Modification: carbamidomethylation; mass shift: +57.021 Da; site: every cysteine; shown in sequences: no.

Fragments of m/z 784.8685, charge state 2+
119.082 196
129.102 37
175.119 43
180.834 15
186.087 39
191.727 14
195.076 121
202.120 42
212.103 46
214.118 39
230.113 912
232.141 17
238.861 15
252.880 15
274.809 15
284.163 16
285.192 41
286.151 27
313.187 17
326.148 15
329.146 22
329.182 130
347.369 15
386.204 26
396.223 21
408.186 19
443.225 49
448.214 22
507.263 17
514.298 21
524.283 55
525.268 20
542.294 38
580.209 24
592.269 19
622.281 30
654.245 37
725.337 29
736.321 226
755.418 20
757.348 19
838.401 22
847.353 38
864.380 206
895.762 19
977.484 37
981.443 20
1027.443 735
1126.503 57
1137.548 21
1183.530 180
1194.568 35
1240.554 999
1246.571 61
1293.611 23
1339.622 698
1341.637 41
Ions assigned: y1 at 175.119; a2 at 202.120; b2-H2O at 212.103; VGG internal at 214.118; b2 at 230.113; y2 at 232.141; VGGV internal at 313.187; b3 at 329.182; b4 at 386.204; b5 at 443.225; y4 at 448.214; a6 at 514.298; b6-H2O at 524.283; b6-NH3 at 525.268; b6 at 542.294; y11^2+ at 592.269; y6 at 622.281; y14-H2O^2+ at 725.337; y7 at 736.321; y8-NH3 at 847.353; y8 at 864.380; y9 at 1027.443; y10 at 1126.503; y11 at 1183.530; y12 at 1240.554; y13 at 1339.622
Match: TQVGGVYQNSSS(+27.99)TGR
How sure: 45%
Other contenders: TQVGGVYQNSSST(+27.99)GR [20%]; TQVGGVYQNS(+27.99)SSTGR [20%]
From protein: TonB-dependent Receptor Plug Domain (SAMN05444388_10978, A0A1M5S0F2); Residues: 446-460; Precursor neutral mass: 1567.722 Da

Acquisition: Organism(s): Flavobacterium johnsoniae. Conditions of this sample: strain: CJ1827 (streptomycin-resistant derivative of ATCC 17061); material: cell lysate; medium: Casitone Yeast Extract (CYE); extract: anti-GFP co-immunoprecipitation after DSSO cross-linking. Protein cleavage by trypsin. Acquisition instrument: Q Exactive Plus. Charge deconvolution was applied to those fragments whose charge was readable.